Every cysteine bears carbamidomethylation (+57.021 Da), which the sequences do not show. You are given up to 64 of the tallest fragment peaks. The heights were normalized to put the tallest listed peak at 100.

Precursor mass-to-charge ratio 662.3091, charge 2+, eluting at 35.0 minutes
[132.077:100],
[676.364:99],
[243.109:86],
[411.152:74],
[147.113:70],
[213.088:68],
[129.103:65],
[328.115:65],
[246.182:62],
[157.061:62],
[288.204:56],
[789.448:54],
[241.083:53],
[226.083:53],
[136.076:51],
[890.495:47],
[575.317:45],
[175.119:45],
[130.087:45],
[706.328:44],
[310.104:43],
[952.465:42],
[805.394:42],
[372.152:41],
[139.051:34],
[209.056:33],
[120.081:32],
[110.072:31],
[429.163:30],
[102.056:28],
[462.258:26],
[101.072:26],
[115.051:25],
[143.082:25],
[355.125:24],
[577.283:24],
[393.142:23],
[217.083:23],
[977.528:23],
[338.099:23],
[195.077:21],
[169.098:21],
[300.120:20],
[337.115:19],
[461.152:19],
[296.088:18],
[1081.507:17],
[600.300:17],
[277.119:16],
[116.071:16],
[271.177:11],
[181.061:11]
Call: NQEFVEDTDVK [99%]
Formula: C56H86N14O23 | Monoisotopic mass: 1322.5990 Da | Cleavages seen: 8 of 10 | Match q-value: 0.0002 | Precursor neutral mass: 1322.604 Da | Stretches of unproven order: N1-Q2, T8-D9
Ion assignments:
- b2, 243.109
- y1, 147.113
- y1-H2O, 129.103
- y2, 246.182
- b2-NH3, 226.083
- y1-NH3, 130.087
- y6, 706.328
- y8, 952.465
- y7, 805.394
- b3, 372.152
- immonium F, 120.081
- immonium E, 102.056
- y4, 462.258
- immonium Q, 101.072
- b3-NH3, 355.125
- y5, 577.283
- EDTD internal, 461.152
- y9, 1081.507

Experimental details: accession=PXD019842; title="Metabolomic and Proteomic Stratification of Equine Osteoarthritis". Species of origin: Equus caballus. Recorded for this sample: material: synovial fluid; extract: ProteoMiner depleted. The protease here was trypsin. Spectra from Q Exactive.